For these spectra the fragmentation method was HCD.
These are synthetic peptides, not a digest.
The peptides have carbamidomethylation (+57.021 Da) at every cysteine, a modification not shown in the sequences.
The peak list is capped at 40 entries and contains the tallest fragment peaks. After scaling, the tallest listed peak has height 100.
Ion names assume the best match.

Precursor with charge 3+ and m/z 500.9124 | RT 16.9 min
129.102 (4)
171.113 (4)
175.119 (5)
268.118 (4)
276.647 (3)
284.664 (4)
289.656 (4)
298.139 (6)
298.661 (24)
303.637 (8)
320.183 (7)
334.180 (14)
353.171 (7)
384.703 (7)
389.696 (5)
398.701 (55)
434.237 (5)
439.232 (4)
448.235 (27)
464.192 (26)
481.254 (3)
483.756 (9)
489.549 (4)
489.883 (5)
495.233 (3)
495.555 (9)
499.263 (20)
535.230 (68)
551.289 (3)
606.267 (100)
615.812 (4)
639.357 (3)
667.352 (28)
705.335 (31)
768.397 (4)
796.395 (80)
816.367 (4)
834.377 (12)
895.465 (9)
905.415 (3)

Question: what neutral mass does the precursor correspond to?
1499.715 Da, which is the difference m/z − 1.00728 multiplied by 3.

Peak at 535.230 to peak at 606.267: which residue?
Spacing 71.037 -> alanine (A), residue mass 71.037.

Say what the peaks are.
y1 = 175.119; y3 = 464.192; y4 = 535.230; y4++ = 268.118; y5 = 606.267; y5++ = 303.637; y6 = 705.335; y6++ = 353.171; y7 = 834.377; y8 = 905.415; b5 = 499.263; b6++ = 298.661; b7 = 667.352; b7++ = 334.180; b8 = 796.395; b8++ = 398.701; b9 = 895.465; b9++ = 448.235; b10++ = 483.756; y7-H2O = 816.367; b5-H2O = 481.254; b6-H2O++ = 289.656; b8-H2O++ = 389.696; b9-H2O++ = 439.232; a7 = 639.357; a8 = 768.397; prec-NH3+++ = 495.233; internal VA = 171.113; internal PAE = 298.139

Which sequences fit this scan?
PRSGTPAEVAACER (99%)